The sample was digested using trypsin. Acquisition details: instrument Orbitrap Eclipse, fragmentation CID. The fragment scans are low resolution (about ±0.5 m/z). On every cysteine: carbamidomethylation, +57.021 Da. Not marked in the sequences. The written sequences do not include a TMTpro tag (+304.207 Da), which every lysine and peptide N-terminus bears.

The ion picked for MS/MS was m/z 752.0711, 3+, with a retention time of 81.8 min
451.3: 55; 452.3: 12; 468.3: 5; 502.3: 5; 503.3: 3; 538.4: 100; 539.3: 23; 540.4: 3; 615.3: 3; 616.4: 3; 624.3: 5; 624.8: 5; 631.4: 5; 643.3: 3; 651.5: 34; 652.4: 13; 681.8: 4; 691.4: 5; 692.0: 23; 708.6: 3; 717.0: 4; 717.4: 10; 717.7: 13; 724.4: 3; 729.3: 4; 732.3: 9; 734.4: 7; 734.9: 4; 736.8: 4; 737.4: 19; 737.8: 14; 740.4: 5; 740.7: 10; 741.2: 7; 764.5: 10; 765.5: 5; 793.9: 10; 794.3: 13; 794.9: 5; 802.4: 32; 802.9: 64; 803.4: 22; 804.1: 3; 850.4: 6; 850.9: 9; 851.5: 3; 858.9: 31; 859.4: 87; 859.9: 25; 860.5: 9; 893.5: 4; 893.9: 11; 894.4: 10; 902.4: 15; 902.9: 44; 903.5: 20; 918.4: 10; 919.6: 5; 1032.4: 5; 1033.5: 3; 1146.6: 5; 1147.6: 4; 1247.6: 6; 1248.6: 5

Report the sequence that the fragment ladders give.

Precursor m/z 752.0711, charge 3+, neutral mass 2253.191 Da.

The y ladder begins at 19.018 (water plus a proton) and is read from the C-terminus:
y1 451.3: +432.3 = K(+304.21)
y2 538.4: +87.1 = S
y3 651.5: +113.1 = L/I
y4 764.5: +113.0 = L/I
From the last y ion to the whole peptide (MH+): 1489.7 = residues not identified by this step

b ladder, read from the N-terminal end, beginning with a proton (1.007):
b1 468.3: +467.3 = Y with the terminal +304.21
b2 631.4: +163.1 = Y
b3 732.3: +100.9 = T
b4 918.4: +186.1 = W
b5 1032.4: +114.0 = N
b6 1146.6: +114.2 = N
b7 1247.6: +101.0 = T

Between the cleavages of b 1247.6 and y 764.5, by the precursor mass: 243.1 = a gap, perhaps D + Q, or E + N, or G + W, or R + S

Sequence with mass gaps: YYTWNNT[243.1 Da]LLSK. Each L may be isoleucine.

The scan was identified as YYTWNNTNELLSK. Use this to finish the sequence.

NE accounts for the 243.1 gap (calc. 243.086).
Calculated mass 2253.193 Da; observed 2253.191 Da.

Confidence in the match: very high
Labelled peaks: 451.3 is y1; 538.4 is y2; 651.5 is y3; 764.5 is y4; 894.4 is y12++; 468.3 is b1; 631.4 is b2; 732.3 is b3; 918.4 is b4; 1032.4 is b5; 1146.6 is b6; 1247.6 is b7; 624.3 is b7++; 802.4 is b10++; 859.4 is b11++; 902.9 is b12++; 452.3 is y1 isotope; 539.3 is y2 isotope; 652.4 is y3 isotope; 765.5 is y4 isotope; 919.6 is b4 isotope; 1033.5 is b5 isotope; 1147.6 is b6 isotope; 1248.6 is b7 isotope